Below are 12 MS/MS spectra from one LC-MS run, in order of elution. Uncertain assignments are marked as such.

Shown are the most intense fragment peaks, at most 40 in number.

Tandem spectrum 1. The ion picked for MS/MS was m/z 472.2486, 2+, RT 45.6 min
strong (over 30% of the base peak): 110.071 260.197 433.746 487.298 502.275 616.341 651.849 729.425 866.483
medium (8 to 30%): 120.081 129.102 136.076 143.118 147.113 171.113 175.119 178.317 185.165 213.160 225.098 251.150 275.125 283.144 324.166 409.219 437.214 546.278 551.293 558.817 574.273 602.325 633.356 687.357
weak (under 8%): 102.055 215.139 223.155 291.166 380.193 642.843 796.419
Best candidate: FYGVSVSGK
Estimated confidence: 80%
Could also be: something else (20%)
Annotated peaks: 120.081 -> imm(F) | 129.102 -> y1-H2O | 136.076 -> imm(Y) | 147.113 -> y1 | 283.144 -> a2 | 291.166 -> y3 | 616.341 -> y7-NH3 | 633.356 -> y7 | 796.419 -> y8

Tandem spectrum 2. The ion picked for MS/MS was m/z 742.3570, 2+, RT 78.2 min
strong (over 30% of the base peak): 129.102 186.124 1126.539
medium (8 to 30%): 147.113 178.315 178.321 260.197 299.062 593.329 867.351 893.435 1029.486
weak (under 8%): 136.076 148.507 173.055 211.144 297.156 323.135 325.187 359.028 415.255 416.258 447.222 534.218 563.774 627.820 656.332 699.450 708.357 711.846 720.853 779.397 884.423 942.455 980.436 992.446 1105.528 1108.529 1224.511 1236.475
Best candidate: unassigned

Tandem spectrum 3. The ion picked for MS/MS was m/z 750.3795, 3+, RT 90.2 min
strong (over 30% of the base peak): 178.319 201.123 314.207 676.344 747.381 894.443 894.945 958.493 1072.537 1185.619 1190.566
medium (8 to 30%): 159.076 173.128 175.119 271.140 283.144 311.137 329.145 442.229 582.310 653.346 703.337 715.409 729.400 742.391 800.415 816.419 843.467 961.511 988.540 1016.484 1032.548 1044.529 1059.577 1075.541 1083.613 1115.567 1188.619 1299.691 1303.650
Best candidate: TGTSLPTSAQLDFQFAHAQAR at M+2
Estimated confidence: 50%
Could also be: TGTSIPTSAQLDFQFAHAQAR at M+2 (50%)
The sequence fits with Ile and with Leu.
Annotated peaks (first sequence): 159.076 -> b2 | 175.119 -> y1 | 271.140 -> internal AQA | 283.144 -> y5-NH3^2 | 329.145 -> b4-H2O | 442.229 -> b5-H2O | 582.310 -> y5 | 653.346 -> y6 | 800.415 -> y7 | 894.443 -> y16^2 | 894.945 -> y16^2 13C | 1075.541 -> y9 | 1190.566 -> y10 | 1303.650 -> y11

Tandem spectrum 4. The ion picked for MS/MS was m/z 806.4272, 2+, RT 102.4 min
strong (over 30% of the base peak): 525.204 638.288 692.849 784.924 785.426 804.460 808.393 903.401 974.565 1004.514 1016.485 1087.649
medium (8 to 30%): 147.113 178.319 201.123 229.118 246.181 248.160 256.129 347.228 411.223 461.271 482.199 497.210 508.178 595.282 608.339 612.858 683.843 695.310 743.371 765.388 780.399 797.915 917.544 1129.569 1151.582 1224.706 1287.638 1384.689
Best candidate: [+43.0058]-GGTEHLGLPVFNTVK
Estimated confidence: 75%
Could also be: something else (25%)
Annotated peaks: 147.113 -> y1 | 201.123 -> internal TV | 246.181 -> y2 | 347.228 -> y3 | 461.271 -> y4 | 497.210 -> a5 | 525.204 -> b5 | 608.339 -> y5 | 612.858 -> y11^2 | 638.288 -> b6 | 683.843 -> b13^2 | 695.310 -> b7 | 780.399 -> a8 | 797.915 -> parent-NH3^2 | 804.460 -> y7 | 808.393 -> b8 | 917.544 -> y8 | 974.565 -> y9 | 1004.514 -> b10 | 1087.649 -> y10 | 1151.582 -> b11 | 1224.706 -> y11

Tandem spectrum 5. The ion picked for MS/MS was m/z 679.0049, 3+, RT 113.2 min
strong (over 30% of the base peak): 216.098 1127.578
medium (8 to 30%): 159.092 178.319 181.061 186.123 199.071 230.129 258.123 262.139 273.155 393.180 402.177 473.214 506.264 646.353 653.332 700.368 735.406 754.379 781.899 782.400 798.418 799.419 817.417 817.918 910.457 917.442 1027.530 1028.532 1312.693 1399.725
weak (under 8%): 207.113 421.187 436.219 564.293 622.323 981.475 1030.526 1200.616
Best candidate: unknown

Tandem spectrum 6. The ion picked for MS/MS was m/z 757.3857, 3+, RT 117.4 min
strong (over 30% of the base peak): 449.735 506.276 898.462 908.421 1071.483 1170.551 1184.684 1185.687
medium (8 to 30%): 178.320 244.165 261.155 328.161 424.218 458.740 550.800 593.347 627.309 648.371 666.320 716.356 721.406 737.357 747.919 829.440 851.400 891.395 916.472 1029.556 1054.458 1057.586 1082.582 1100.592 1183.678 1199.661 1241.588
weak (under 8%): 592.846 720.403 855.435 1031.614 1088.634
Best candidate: [+43.0058]-KGDTLSAISLAVYGNANQYNK
Estimated confidence: 85%
Could also be: something else (15%)
Annotated peaks: 261.155 -> y2 | 424.218 -> y3 | 449.735 -> b9-H2O^2 | 458.740 -> b9^2 | 506.276 -> b10-H2O^2 | 550.800 -> b11^2 | 627.309 -> b6-H2O | 666.320 -> y5 | 716.356 -> b7 | 737.357 -> y6 | 829.440 -> b8 | 851.400 -> y7 | 891.395 -> y8-NH3 | 898.462 -> b9-H2O | 908.421 -> y8 | 916.472 -> b9 | 1029.556 -> b10 | 1054.458 -> y9-NH3 | 1071.483 -> y9 | 1082.582 -> b11-H2O | 1100.592 -> b11 | 1170.551 -> y10 | 1199.661 -> b12 | 1241.588 -> y11

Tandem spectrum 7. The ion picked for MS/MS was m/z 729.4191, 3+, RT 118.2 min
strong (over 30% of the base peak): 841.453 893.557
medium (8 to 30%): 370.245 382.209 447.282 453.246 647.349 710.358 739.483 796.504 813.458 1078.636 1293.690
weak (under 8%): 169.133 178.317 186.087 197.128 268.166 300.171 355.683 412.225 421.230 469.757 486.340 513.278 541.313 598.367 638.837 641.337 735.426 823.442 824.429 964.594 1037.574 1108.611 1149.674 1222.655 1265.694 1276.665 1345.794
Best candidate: [+43.0058]-RELAQSLPVANAPGPGVIVVR
Estimated confidence: 60%
Could also be: something else (40%)
Annotated peaks: 169.133 -> internal PV-CO | 186.087 -> internal AN | 197.128 -> internal PV | 268.166 -> internal PVA | 355.683 -> b6-H2O^2 | 370.245 -> y7^2 | 382.209 -> internal PVAN | 412.225 -> b7-H2O^2 | 421.230 -> b7^2 | 447.282 -> y9^2 | 453.246 -> internal PVANA | 469.757 -> b8^2 | 486.340 -> y4 | 513.278 -> b4 | 638.837 -> b12-NH3^2 | 641.337 -> b5 | 647.349 -> b12^2 | 710.358 -> b6-H2O | 739.483 -> y7 | 796.504 -> y8 | 813.458 -> a7 | 823.442 -> b7-H2O | 824.429 -> b7-NH3 | 841.453 -> b7 | 893.557 -> y9 | 964.594 -> y10 | 1037.574 -> b9 | 1078.636 -> y11 | 1108.611 -> b10 | 1149.674 -> y12 | 1222.655 -> b11 | 1265.694 -> a12 | 1276.665 -> b12-NH3 | 1293.690 -> b12 | 1345.794 -> y14

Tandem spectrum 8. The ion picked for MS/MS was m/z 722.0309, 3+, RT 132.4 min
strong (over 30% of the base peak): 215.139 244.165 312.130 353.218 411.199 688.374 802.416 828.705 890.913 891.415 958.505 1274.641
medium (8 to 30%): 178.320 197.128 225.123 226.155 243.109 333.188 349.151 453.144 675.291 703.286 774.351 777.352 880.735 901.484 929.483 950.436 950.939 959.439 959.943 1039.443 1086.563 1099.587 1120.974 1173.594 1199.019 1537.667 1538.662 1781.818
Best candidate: [+43.0058]-AQSVANYLTSQGVNGANLSAR
Estimated confidence: 85%
Could also be: something else (15%)
Annotated peaks: 243.109 -> b2 | 312.130 -> b3-H2O | 333.188 -> y3 | 349.151 -> internal ANY | 411.199 -> b4-H2O | 688.374 -> y7 | 777.352 -> b7 | 802.416 -> y8 | 901.484 -> y9 | 958.505 -> y10 | 1086.563 -> y11 | 1173.594 -> y12 | 1274.641 -> y13

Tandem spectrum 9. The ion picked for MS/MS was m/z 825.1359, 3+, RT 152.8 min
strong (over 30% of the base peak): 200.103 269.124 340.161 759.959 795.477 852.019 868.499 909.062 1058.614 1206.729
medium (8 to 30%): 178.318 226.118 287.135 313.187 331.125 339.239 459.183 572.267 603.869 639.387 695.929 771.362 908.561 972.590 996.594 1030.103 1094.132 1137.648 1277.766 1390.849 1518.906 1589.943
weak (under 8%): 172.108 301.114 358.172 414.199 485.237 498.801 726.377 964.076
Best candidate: [+43.0058]-GVSAGDQLIAGALAPIKPGNALQLR
Estimated confidence: 80%
Could also be: something else (20%)
Annotated peaks: 172.108 -> a2 | 200.103 -> b2 | 269.124 -> b3-H2O | 287.135 -> b3 | 301.114 -> internal GDQ | 313.187 -> internal ALQ | 331.125 -> internal SAGD | 339.239 -> internal PIK | 340.161 -> b4-H2O | 358.172 -> b4 | 414.199 -> internal GDQL | 498.801 -> y9^2 | 603.869 -> y11^2 | 639.387 -> y12^2 | 695.929 -> y13^2 | 759.959 -> y15^2 | 771.362 -> b8 | 795.477 -> y16^2 | 852.019 -> y17^2 | 868.499 -> y8 | 908.561 -> y18^2 | 909.062 -> y18^2 13C | 964.076 -> y19-NH3^2 | 972.590 -> y19^2 | 996.594 -> y9 | 1030.103 -> y20^2 | 1058.614 -> y21^2 | 1094.132 -> y22^2 | 1137.648 -> y23^2 | 1206.729 -> y11 | 1277.766 -> y12 | 1390.849 -> y13 | 1518.906 -> y15 | 1589.943 -> y16

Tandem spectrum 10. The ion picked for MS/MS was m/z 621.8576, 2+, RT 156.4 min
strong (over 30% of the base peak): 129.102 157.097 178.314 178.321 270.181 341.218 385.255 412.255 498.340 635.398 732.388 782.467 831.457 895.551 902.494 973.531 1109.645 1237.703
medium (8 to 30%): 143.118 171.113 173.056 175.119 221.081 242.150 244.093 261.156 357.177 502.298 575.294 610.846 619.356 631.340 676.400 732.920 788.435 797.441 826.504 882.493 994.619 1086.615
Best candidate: [+43.0058]-IIAAVTEQLNK
Estimated confidence: 90%
Annotated peaks: 129.102 -> a1 | 143.118 -> internal AV-CO | 157.097 -> b1 | 171.113 -> internal AV | 242.150 -> internal QL | 261.156 -> y2 | 270.181 -> b2 | 341.218 -> b3 | 412.255 -> b4 | 502.298 -> y4 | 631.340 -> y5 | 732.388 -> y6 | 831.457 -> y7 | 902.494 -> y8 | 973.531 -> y9 | 1086.615 -> y10

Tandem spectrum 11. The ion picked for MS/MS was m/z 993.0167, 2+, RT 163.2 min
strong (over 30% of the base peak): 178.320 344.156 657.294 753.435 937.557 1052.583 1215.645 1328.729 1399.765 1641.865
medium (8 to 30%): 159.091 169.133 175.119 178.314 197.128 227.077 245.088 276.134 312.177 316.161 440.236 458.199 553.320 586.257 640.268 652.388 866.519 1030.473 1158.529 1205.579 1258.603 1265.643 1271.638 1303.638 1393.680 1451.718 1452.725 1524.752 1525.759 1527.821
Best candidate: [+43.0058]-SNVNQALYDALTVLQHR
Estimated confidence: 90%
Annotated peaks: 175.119 -> y1 | 227.077 -> b2-H2O | 245.088 -> b2 | 312.177 -> y2 | 316.161 -> a3 | 344.156 -> b3 | 440.236 -> y3 | 458.199 -> b4 | 553.320 -> y4 | 586.257 -> b5 | 640.268 -> b6-NH3 | 652.388 -> y5 | 657.294 -> b6 | 753.435 -> y6 | 866.519 -> y7 | 937.557 -> y8 | 1052.583 -> y9 | 1215.645 -> y10 | 1328.729 -> y11 | 1399.765 -> y12 | 1527.821 -> y13 | 1641.865 -> y14

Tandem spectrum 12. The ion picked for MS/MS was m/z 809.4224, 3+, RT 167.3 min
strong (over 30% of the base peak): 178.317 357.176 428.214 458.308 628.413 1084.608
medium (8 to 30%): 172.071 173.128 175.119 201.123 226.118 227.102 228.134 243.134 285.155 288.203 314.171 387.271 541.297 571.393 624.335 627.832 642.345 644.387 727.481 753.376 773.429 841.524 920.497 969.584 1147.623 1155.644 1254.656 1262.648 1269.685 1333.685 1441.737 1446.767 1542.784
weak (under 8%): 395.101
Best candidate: [+43.0058]-ALEALTELTGDNADQNVGIAVLR
Estimated confidence: 85%
Could also be: something else (15%)
Annotated peaks: 175.119 -> y1 | 228.134 -> b2 | 243.134 -> internal LE | 288.203 -> y2 | 314.171 -> internal LEA | 357.176 -> b3 | 387.271 -> y3 | 428.214 -> b4 | 458.308 -> y4 | 541.297 -> b5 | 571.393 -> y5 | 624.335 -> b6-H2O | 628.413 -> y6 | 642.345 -> b6 | 727.481 -> y7 | 753.376 -> b7-H2O | 841.524 -> y8 | 969.584 -> y9 | 1084.608 -> y10 | 1155.644 -> y11 | 1269.685 -> y12 | 1441.737 -> y14 | 1542.784 -> y15

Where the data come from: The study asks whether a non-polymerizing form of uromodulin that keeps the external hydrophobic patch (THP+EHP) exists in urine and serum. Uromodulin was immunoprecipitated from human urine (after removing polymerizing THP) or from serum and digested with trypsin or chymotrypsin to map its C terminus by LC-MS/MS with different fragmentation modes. Enzyme used for proteolysis: trypsin. The spectra were recorded with HCD fragmentation.